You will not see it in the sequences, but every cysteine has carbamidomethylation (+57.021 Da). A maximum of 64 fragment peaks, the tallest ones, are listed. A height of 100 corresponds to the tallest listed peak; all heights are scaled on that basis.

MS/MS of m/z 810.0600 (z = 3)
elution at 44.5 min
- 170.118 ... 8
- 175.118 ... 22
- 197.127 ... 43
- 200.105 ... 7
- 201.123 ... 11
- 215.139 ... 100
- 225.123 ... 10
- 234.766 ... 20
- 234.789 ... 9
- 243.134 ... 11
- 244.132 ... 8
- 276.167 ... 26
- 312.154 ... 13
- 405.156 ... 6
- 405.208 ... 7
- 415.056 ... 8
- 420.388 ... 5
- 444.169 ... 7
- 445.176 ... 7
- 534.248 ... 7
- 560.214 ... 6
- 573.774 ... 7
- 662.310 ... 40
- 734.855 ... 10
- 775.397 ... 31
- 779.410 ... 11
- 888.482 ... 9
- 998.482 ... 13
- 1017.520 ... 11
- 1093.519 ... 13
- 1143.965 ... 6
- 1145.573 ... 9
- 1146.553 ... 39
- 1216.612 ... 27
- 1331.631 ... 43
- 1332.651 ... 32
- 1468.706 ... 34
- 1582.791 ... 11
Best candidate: ELSSTEAQLHDAQELLQEETR at M+1
Reliability: 90%
Modified residues: none | Elemental formula: C100H163N29O41 | Calculated monoisotopic mass: 2426.1561 Da | Intensity explained: 63% | Bonds covered: 13 of 20 | Observed mass: 2427.158 Da (M+1 peak)
Fragment assignments: {"y1": 175.118, "internal AQ": 200.105, "internal LS": 201.123, "a2": 215.139, "b2-18": 225.123, "b2": 243.134, "y2": 276.167, "b3-18": 312.154, "y3": 405.208, "internal DAQE": 444.169, "y4": 534.248, "y5": 662.310, "y12^2+": 734.855, "y6": 775.397, "y7": 888.482, "y8": 1017.520, "y9": 1145.573, "y10": 1216.612, "y11": 1331.631, "y12": 1468.706}

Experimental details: Sample organism: Homo sapiens. Conditions of this sample: material: lung tissue; clinical group: adjacent non-tumor lung; method: label-free LC-MS/MS, Q Exactive, basic reversed-phase fractionation; fraction: bRPLC fraction 05. The sample was digested using trypsin. Frag. method: HCD.